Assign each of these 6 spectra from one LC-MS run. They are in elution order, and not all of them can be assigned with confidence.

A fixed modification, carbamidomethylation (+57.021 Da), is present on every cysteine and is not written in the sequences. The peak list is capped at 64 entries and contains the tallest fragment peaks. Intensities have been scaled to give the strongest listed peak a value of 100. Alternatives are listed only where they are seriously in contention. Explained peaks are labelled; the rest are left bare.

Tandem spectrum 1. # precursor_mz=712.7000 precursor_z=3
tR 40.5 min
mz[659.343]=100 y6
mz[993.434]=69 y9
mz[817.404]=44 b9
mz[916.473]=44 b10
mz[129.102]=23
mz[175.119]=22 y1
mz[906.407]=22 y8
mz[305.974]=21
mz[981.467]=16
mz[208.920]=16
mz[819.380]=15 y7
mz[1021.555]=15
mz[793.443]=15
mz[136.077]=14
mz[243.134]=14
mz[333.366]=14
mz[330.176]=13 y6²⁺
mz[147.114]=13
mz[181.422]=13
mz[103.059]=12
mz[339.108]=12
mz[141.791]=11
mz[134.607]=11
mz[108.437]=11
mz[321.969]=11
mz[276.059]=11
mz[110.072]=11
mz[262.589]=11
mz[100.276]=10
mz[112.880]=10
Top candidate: ASGKESSGLVLLSSCPQTASR as its M+1 isotope
Assignment confidence: 0.90
Modified residues: only the fixed ones
Intensity explained: 53%
Cleavages seen: 7 of 20
Precursor neutral mass: 2135.078 Da (M+1 peak)

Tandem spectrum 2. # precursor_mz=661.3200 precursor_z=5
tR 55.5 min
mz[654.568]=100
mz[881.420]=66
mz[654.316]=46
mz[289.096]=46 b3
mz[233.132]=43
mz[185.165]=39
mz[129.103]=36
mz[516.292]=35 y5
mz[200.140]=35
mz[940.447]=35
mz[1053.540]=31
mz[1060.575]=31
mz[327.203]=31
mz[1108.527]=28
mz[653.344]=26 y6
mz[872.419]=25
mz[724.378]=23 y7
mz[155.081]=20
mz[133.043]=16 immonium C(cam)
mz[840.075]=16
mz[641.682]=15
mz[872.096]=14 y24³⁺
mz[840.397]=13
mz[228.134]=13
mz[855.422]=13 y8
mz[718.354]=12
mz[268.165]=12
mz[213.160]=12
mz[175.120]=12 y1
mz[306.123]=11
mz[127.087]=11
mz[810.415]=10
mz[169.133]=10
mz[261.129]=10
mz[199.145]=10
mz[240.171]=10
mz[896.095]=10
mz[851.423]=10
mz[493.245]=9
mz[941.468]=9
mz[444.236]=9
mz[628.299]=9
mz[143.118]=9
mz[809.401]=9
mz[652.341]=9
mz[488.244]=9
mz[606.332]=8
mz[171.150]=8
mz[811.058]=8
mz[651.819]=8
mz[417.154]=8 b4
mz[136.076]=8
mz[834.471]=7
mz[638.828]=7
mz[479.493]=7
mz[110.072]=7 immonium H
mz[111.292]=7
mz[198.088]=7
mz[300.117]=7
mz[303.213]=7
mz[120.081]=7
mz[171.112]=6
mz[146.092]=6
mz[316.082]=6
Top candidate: AGCQVVAPSDMM[Oxidation]DGRVEAIKEALMAHGLGNR as its M+3 isotope
Assignment confidence: 0.45
Runners-up: AGCQVVAPSDM[Oxidation]MDGRVEAIKEALMAHGLGNR as its M+3 isotope, probability 0.40; anything else, probability 0.15
Localization is not certain.
Precursor neutral mass: 3301.564 Da (M+3 peak)

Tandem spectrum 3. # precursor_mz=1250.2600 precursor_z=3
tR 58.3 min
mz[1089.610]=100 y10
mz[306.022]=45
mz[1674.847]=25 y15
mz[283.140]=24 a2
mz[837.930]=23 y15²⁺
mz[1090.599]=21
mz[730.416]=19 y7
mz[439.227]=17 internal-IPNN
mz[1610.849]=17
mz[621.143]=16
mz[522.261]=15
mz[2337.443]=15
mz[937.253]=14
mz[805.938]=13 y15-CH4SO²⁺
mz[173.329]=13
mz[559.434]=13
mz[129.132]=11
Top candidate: YFNPTGAHASGCIGEDPQGIPNNLM[Oxidation]PYVSQVAIGR as its M+2 isotope
Assignment confidence: 0.35
Runners-up: YFN[Deamidated]PTGAHASGCIGEDPQGIPNNLM[Oxidation]PYVSQVAIGR as its M+1 isotope, probability 0.15; anything else, probability 0.50
The 1 Da shift has two readings: isotope or deamidation.
Precursor neutral mass: 3747.758 Da (M+2 peak)

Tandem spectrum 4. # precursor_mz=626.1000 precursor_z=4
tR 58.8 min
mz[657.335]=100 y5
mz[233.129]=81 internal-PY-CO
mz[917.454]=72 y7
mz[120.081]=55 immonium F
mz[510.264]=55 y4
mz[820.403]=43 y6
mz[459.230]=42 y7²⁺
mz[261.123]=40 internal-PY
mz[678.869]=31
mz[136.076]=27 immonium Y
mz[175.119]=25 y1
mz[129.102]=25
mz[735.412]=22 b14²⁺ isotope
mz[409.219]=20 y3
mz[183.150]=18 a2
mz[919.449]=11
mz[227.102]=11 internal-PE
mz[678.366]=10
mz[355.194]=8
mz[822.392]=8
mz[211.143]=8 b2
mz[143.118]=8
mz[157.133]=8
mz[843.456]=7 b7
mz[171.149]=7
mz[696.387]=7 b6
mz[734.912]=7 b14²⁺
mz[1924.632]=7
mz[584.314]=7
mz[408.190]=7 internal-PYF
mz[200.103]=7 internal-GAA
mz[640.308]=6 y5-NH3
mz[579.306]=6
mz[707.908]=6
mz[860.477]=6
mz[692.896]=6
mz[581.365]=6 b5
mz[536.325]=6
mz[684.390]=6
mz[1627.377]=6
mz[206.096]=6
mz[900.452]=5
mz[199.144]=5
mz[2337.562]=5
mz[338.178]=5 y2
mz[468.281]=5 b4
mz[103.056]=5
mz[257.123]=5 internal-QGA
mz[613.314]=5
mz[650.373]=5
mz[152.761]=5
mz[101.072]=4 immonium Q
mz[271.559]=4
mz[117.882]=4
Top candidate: LPEKLDFKQGAAIGIPYFTAYR as its M+3 isotope
Assignment confidence: 0.90
Runners-up: LPEKLDFKQ[Deamidated]GAAIGIPYFTAYR as its M+2 isotope, probability 0.05
The 1 Da shift has two readings: isotope or deamidation.
Modified residues: none
Intensity explained: 76%
Cleavages seen: 13 of 21
Precursor neutral mass: 2500.371 Da (M+3 peak)

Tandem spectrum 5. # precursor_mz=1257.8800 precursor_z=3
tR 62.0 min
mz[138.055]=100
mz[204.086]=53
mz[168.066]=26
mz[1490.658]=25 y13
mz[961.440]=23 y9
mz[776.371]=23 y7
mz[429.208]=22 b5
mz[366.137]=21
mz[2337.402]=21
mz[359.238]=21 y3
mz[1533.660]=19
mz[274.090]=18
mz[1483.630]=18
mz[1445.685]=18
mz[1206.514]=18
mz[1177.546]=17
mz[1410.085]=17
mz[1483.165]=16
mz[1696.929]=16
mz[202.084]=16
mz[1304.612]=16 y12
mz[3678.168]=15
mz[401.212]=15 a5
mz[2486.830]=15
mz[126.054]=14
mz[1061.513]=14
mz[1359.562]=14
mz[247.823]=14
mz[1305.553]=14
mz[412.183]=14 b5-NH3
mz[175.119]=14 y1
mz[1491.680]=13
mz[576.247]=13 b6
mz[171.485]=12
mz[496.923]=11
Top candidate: AGSNVM[Oxidation]QTFTFSASEDNMESKWEDVNAAACDLAR as its M+3 isotope
Assignment confidence: 0.35
Runners-up: AGSNVMQTFTFSASEDNM[Oxidation]ESKWEDVNAAACDLAR as its M+3 isotope, probability 0.15; anything else, probability 0.50
Localization is not certain.
Precursor neutral mass: 3770.618 Da (M+3 peak)

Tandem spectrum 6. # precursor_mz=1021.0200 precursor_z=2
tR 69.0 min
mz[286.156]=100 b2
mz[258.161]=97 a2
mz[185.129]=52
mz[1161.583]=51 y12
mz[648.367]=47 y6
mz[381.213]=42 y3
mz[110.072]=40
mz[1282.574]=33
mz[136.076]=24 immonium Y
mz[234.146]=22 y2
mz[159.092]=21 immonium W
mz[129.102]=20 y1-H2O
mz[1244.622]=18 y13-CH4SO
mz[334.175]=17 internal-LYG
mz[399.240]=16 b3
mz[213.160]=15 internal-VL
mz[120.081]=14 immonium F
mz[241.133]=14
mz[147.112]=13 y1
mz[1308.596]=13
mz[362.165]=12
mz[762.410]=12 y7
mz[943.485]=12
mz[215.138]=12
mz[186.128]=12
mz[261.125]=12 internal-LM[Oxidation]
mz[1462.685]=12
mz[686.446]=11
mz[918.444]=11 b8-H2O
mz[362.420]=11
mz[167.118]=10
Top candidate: WVLYGLM[Oxidation]GGGDINGPLFSK as its M+1 isotope
Assignment confidence: 0.90
Modified residues: oxidation on M7
Intensity explained: 69%
Cleavages seen: 8 of 18
Precursor neutral mass: 2040.025 Da (M+1 peak)

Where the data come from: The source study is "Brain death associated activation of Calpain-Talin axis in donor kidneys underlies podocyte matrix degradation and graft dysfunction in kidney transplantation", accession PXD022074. The analysed material came from Homo sapiens. Digestion protease: trypsin. Tandem mass spectra were obtained on Q Exactive HF.